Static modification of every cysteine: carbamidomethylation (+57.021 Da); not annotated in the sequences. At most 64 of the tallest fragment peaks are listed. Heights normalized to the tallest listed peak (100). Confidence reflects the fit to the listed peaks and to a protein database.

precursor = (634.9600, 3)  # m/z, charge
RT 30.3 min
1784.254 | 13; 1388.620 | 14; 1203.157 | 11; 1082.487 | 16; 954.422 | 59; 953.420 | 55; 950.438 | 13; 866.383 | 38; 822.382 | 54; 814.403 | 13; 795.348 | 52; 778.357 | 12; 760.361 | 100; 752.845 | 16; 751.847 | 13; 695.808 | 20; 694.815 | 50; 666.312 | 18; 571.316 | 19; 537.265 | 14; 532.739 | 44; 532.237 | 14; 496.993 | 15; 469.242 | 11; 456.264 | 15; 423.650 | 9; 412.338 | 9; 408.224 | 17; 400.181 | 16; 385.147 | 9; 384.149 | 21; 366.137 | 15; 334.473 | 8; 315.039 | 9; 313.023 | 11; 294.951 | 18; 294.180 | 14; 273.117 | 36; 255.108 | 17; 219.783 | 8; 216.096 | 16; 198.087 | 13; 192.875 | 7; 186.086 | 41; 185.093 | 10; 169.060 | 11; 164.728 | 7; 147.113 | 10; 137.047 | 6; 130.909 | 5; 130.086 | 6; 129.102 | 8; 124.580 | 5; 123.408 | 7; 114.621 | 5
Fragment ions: y13++ 760.361 | y8 M+1 954.422 | y8 953.420 | b8 822.382 | y6 795.348 | y9-NH3++ 532.739 | int. GQ 186.086 | y7 866.383 | int. GSQ 273.117 | b4 384.149 | y5 666.312 | y3 408.224 | int. GSQ-H2O 255.108 | int. SQ 216.096 | b4-H2O 366.137 | y2 294.180 | y9-H2O++ 532.237 | y4 537.265 | y13-NH3++ 751.847 | int. SQ-H2O 198.087 | b9 950.438 | b2 169.060 | y1 147.113 | y1-H2O 129.102 | y1-NH3 130.086
Leading candidate: (pyro)-QGSQPRGQQSAEEENFK
How sure: 99%
Modifications: cyclisation to pyroglutamate on the N-terminus | Chemical formula: C78H119N25O31 | Calculated monoisotopic mass: 1901.8504 Da | Error: +4.1 ppm | Backbone bonds with an ion: 11 of 16 | Protein's organism: Homo sapiens

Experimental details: Taxonomy: Homo sapiens. The protein sample was treated with trypsin for digestion. Ion dissociation was performed by HCD.